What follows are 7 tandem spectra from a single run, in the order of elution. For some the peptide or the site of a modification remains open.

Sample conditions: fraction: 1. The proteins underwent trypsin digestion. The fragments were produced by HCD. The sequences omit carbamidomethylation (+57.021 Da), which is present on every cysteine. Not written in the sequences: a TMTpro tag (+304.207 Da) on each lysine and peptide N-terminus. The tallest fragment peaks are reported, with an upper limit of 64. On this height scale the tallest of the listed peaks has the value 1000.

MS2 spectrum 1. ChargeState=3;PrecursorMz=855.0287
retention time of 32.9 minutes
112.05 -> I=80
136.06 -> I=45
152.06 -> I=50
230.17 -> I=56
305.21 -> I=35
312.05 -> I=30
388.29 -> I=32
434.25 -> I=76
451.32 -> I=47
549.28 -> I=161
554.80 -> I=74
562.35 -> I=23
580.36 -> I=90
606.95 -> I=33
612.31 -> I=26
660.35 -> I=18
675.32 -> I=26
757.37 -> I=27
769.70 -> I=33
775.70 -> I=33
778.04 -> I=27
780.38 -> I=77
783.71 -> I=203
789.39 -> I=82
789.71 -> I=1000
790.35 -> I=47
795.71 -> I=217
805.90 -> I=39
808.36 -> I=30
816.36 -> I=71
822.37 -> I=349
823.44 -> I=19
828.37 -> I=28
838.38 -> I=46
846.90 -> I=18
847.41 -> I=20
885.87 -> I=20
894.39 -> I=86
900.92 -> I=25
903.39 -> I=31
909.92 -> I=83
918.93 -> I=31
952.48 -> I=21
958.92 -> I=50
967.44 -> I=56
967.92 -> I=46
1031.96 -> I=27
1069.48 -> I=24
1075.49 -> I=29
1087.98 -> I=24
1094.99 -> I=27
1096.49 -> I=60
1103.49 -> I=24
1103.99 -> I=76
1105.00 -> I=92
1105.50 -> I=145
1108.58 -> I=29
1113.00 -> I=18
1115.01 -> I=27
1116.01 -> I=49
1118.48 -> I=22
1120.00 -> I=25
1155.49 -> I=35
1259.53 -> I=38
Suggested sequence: EDGS[Phospho]DRES[Phospho]DREQDEK
ID confidence: 98%
Other candidates: none close
Intensity explained: 28%; Backbone bonds with an ion: 9 of 14; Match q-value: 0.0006; Precursor neutral mass: 2562.064 Da
Fragment matches: 451.32 y1 +K; 580.36 y2 +E; 823.44 y4 +QD; 952.48 y5 +E; 1108.58 y6 +R; 554.80 y6^2; 612.31 y7^2 +D; 838.38 y10^2 +RES[Phospho]; 434.25 b1 +E; 549.28 b2 +D; 562.35 y2-H2O; 789.39 y10-H3PO4^2; 846.90 y11-H3PO4^2; 958.92 y13-H3PO4^2; 675.32 b4-H3PO4; 790.35 b5-H3PO4; 1075.49 b7-H3PO4; 822.37 parent-H3PO4^3; 305.21 tag ion; 847.41 y11-H3PO4^2+i

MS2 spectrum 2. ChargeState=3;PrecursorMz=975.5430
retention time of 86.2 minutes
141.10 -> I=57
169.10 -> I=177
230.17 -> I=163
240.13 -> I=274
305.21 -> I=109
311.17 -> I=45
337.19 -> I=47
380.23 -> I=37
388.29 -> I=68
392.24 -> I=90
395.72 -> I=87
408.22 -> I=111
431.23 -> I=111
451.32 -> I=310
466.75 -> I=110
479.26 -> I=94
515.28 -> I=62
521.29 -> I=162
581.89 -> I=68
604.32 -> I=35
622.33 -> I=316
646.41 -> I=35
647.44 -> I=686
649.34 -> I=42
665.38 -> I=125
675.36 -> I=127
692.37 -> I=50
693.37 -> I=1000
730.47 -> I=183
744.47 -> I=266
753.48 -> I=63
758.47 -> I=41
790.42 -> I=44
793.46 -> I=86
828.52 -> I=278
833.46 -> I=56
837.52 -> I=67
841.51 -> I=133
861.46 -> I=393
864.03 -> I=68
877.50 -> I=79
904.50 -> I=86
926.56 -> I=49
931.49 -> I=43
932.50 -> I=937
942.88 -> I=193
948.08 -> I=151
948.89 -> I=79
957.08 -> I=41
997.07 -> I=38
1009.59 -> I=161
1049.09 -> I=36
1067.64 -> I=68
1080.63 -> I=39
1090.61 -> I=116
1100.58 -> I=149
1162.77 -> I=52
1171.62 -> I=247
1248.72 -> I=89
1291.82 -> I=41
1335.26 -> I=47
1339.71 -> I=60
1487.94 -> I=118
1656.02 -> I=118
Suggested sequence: SETAPAAPAAPAPVEKT[Phospho]PVK
ID confidence: 99%
Other candidates: none close
Intensity explained: 84%; Backbone bonds with an ion: 13 of 19; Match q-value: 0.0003; Precursor neutral mass: 2923.607 Da
Fragment matches: 451.32 y1 +K; 647.44 y3 +PV; 793.46 y8^2; 877.50 y10^2 +PA; 997.07 y13^2 +PAA; 392.24 b1 +S; 521.29 b2 +E; 622.33 b3 +T; 693.37 b4 +A; 790.42 b5 +P; 861.46 b6 +A; 932.50 b7 +A; 1100.58 b9 +PA; 1171.62 b10 +A; 1339.71 b12 +PA; 1049.09 b16^2; 730.47 y4-H3PO4; 1162.77 y5-H3PO4; 581.89 y5-H3PO4^2; 1291.82 y6-H3PO4; 646.41 y6-H3PO4^2; 1487.94 y8-H3PO4; 744.47 y8-H3PO4^2; 1656.02 y10-H3PO4; 828.52 y10-H3PO4^2; 864.03 y11-H3PO4^2; 904.50 y11-NH3^2; 948.08 y13-H3PO4^2; 1067.64 y16-H3PO4^2; 604.32 b3-H2O; 675.36 b4-H2O; 1090.61 b17-H3PO4^2; 665.38 a4; 833.46 a6; 942.88 parent-H3PO4^3; 141.10 internal AP-CO; 169.10 internal AP; 240.13 internal APA; 311.17 internal APAA; 337.19 internal PAAP; 408.22 internal PAAPA; 479.26 internal PAAPAA; 758.47 internal PVEK; 926.56 internal PAPVEK; 305.21 tag ion

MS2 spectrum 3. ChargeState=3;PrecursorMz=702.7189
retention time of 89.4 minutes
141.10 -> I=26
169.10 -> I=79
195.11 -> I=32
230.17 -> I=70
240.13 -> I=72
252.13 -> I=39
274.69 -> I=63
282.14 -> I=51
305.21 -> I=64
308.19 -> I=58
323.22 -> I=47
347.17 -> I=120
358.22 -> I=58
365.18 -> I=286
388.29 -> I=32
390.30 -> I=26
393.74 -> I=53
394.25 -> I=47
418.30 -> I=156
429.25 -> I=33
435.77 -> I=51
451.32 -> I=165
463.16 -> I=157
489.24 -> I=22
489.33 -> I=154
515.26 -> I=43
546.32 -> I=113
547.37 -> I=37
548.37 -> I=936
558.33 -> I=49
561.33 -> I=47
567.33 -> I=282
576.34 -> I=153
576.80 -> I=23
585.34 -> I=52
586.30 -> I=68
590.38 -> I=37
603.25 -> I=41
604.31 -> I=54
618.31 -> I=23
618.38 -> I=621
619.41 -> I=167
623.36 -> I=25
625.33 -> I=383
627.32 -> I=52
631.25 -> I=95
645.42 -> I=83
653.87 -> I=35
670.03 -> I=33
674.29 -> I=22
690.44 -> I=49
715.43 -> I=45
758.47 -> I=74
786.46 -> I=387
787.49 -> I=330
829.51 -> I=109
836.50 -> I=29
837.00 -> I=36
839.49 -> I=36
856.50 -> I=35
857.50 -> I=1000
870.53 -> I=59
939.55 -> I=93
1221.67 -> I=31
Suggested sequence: LAEPAAPPST[Phospho]PAAPK
ID confidence: 95%
Other candidates: none close
Intensity explained: 73%; Backbone bonds with an ion: 12 of 14; Precursor neutral mass: 2105.135 Da; Cleavage: one end was not made by the enzyme
Fragment matches: 451.32 y1 +K; 548.37 y2 +P; 274.69 y2^2; 619.41 y3 +A; 690.44 y4 +A; 787.49 y5 +P; 394.25 y5^2; 576.80 y8^2 +PST[Phospho]; 625.33 y9^2 +P; 418.30 b1 +L; 489.33 b2 +A; 618.38 b3 +E; 715.43 b4 +P; 786.46 b5 +A; 857.50 b6 +A; 870.53 y6-H3PO4; 435.77 y6-H3PO4^2; 576.34 y9-H3PO4^2; 839.49 b6-H2O; 1221.67 b10-H3PO4; 390.30 a1; 590.38 a3; 758.47 a5; 829.51 a6; 141.10 internal PA-CO; 169.10 internal PA; 195.11 internal PP; 240.13 internal PAA; 282.14 internal PPS; 463.16 internal PPST[Phospho]; 631.25 internal PPST[Phospho]PA; 305.21 tag ion

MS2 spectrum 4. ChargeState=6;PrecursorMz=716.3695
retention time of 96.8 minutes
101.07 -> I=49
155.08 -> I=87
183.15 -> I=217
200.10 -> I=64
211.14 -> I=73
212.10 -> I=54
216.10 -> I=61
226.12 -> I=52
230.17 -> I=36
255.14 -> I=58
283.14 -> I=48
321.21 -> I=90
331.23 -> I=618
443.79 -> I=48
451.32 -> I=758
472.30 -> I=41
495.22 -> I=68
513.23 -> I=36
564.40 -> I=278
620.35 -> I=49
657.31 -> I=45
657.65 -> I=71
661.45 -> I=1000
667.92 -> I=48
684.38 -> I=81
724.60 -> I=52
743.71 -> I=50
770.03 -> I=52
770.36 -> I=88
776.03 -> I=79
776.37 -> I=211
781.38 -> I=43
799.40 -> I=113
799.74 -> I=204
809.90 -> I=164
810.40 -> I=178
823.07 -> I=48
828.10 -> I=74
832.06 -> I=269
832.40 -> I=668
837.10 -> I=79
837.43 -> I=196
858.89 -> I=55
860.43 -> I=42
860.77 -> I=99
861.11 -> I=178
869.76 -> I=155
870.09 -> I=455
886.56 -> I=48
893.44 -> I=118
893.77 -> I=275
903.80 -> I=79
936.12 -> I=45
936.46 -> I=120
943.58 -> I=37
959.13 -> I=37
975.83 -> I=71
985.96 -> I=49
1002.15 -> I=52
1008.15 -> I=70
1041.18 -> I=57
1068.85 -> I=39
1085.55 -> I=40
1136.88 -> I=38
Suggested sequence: SLDGAAAAESTDRS[Phospho]PRPTSAPAIAQSQVTEGPGAPIK
ID confidence: 50%
Other candidates: SLDGAAAAES[Phospho]TDRSPRPTSAPAIAQSQVTEGPGAPIK (5%)
These differ only in where the modification sits.
Precursor neutral mass: 4292.173 Da
Fragment matches, taking the likeliest candidate: 451.32 y1 +K; 564.40 y2 +I; 661.45 y3 +P; 331.23 y3^2; 886.56 y6 +PGA; 443.79 y6^2; 943.58 y7 +G; 472.30 y7^2; 620.35 b3 +SLD; 858.89 b14^2; 657.31 b16^3 +PR; 776.03 b20^3; 832.06 b22^3 +PA; 869.76 b23^3 +I; 893.44 b24^3 +A; 936.12 b25^3 +Q; 809.90 b14-H3PO4^2; 155.08 internal GP; 183.15 internal PI-CO; 200.10 internal AQ; 211.14 internal PI; 212.10 internal GPG; 216.10 internal QS; 226.12 internal PGA; 283.14 internal GPGA; 101.07 imm(Q); 657.65 b16^3+i; 776.37 b20^3+i; 810.40 b14-H3PO4^2+i; 832.40 b22^3+i; 870.09 b23^3+i; 893.77 b24^3+i; 936.46 b25^3+i

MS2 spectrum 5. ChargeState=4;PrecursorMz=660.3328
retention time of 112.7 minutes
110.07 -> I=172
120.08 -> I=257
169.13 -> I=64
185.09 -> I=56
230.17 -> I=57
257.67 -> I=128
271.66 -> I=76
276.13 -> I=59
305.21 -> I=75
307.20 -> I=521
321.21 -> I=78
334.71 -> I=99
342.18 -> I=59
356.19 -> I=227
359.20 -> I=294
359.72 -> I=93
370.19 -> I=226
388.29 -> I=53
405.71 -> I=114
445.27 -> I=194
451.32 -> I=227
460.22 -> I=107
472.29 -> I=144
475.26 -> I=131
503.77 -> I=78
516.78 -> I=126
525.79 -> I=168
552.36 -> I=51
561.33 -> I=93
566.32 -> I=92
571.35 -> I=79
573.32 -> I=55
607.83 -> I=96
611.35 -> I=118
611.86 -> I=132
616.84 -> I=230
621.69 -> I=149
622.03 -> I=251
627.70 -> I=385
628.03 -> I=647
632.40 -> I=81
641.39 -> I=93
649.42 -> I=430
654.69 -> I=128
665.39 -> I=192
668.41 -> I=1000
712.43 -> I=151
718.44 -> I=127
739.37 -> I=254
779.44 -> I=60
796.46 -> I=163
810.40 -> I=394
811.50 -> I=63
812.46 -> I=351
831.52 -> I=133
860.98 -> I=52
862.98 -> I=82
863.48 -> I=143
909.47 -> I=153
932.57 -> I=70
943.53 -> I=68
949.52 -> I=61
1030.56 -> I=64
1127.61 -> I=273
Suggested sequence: AS[Phospho]PVAVGSSGAGADPSFQPVLPSR
ID confidence: 98%
Other candidates: none close
Intensity explained: 37%; Backbone bonds with an ion: 11 of 23; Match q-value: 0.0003; Precursor neutral mass: 2637.302 Da
Fragment matches: 359.20 y3 +PSR; 472.29 y4 +L; 571.35 y5 +V; 668.41 y6 +P; 334.71 y6^2; 796.46 y7 +Q; 943.53 y8 +F; 1030.56 y9 +S; 1127.61 y10 +P; 739.37 b4; 810.40 b5 +A; 909.47 b6 +V; 342.18 y3-NH3; 779.44 y7-NH3; 445.27 b2-H3PO4; 641.39 b4-H3PO4; 712.43 b5-H3PO4; 811.50 b6-H3PO4; 460.22 internal PSFQ; 120.08 imm(F); 305.21 tag ion

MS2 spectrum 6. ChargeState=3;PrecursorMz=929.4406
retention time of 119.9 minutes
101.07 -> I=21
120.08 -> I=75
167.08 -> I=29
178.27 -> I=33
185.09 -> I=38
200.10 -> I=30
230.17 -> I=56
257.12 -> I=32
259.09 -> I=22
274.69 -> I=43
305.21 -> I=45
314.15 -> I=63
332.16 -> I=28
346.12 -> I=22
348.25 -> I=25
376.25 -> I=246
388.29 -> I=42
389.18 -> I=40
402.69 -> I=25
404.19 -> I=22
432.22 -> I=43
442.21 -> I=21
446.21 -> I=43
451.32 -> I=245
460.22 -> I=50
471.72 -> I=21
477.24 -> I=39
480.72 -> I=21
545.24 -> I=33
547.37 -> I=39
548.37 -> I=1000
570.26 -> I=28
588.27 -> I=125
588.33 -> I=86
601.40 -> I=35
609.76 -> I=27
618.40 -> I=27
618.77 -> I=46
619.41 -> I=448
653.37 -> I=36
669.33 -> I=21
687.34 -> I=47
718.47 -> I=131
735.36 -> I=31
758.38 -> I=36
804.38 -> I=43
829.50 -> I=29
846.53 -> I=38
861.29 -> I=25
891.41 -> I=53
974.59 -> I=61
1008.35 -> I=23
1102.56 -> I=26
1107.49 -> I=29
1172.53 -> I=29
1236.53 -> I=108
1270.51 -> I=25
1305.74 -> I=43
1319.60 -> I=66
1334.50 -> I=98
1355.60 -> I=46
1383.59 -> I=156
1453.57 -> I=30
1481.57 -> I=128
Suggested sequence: APDM[Oxidation]S[Phospho]SSEEFPSFGAQVAPK
ID confidence: 90%
Other candidates: APDM[Oxidation]SS[Phospho]SEEFPSFGAQVAPK (10%)
These differ only in where the modification sits.
Intensity explained: 82%; Backbone bonds with an ion: 11 of 19; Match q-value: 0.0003; Precursor neutral mass: 2785.300 Da
Fragment matches, taking the likeliest candidate: 451.32 y1 +K; 548.37 y2 +P; 274.69 y2^2; 619.41 y3 +A; 718.47 y4 +V; 846.53 y5 +Q; 974.59 y7 +GA; 1305.74 y10 +PSF; 653.37 y10^2; 376.25 b1 +A; 588.33 b3 +PD; 735.36 b4 +M[Oxidation]; 1334.50 b9; 1481.57 b10 +F; 601.40 y3-H2O; 829.50 y5-NH3; 804.38 b5-H3PO4; 891.41 b6-H3PO4; 1107.49 b8-H3PO4; 1236.53 b9-H3PO4; 1270.51 b9-CH4SO; 1383.59 b10-H3PO4; 348.25 a1; 1453.57 a10; 167.08 internal PS-H2O; 185.09 internal PS; 200.10 internal AQ; 257.12 internal GAQ; 259.09 internal EE; 314.15 internal FPS-H2O; 332.16 internal FPS; 346.12 internal SEE; 389.18 internal PSFG; 404.19 internal FGAQ; 460.22 internal PSFGA; 588.27 internal PSFGAQ; 101.07 imm(Q); 120.08 imm(F); 305.21 tag ion

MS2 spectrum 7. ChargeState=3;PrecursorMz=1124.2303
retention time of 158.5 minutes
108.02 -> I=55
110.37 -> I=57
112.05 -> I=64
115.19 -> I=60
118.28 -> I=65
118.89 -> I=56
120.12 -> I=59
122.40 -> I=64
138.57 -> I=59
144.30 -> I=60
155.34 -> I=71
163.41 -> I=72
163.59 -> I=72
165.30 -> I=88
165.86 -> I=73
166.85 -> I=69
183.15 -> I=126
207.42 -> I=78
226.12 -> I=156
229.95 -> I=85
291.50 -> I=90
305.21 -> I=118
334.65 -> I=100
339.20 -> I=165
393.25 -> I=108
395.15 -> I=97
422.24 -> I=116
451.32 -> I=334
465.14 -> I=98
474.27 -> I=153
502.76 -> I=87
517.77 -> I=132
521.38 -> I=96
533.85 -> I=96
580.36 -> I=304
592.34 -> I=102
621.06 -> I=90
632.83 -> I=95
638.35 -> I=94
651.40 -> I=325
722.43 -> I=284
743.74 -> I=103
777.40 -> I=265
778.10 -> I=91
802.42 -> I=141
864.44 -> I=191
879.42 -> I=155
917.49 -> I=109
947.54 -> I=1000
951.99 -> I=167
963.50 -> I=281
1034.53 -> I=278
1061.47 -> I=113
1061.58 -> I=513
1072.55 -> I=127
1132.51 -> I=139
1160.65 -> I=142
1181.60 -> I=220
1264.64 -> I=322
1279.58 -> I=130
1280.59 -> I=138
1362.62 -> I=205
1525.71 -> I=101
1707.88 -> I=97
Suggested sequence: S[Phospho]SGTASSVAFT[Phospho]PLQGLEIVNPQAAEK
ID confidence: 40%
Other candidates: SSGTAS[Phospho]SVAFT[Phospho]PLQGLEIVNPQAAEK (30%); SSGTASS[Phospho]VAFT[Phospho]PLQGLEIVNPQAAEK (10%); SS[Phospho]GTASSVAFT[Phospho]PLQGLEIVNPQAAEK (10%)
These differ only in where the modification sits.
Precursor neutral mass: 3369.669 Da
Fragment matches, taking the likeliest candidate: 451.32 y1 +K; 580.36 y2 +E; 651.40 y3 +A; 722.43 y4 +A; 947.54 y6 +PQ; 474.27 y6^2; 1061.58 y7 +N; 1160.65 y8 +V; 1061.47 b8; 1132.51 b9 +A; 1279.58 b10 +F; 777.40 b6-H3PO4; 864.44 b7-H3PO4; 963.50 b8-H3PO4; 1034.53 b9-H3PO4; 1181.60 b10-H3PO4; 1362.62 b11-H3PO4; 226.12 internal PQ; 339.20 internal PLQ; 638.35 internal PLQGLE; 305.21 tag ion; 1280.59 b10+i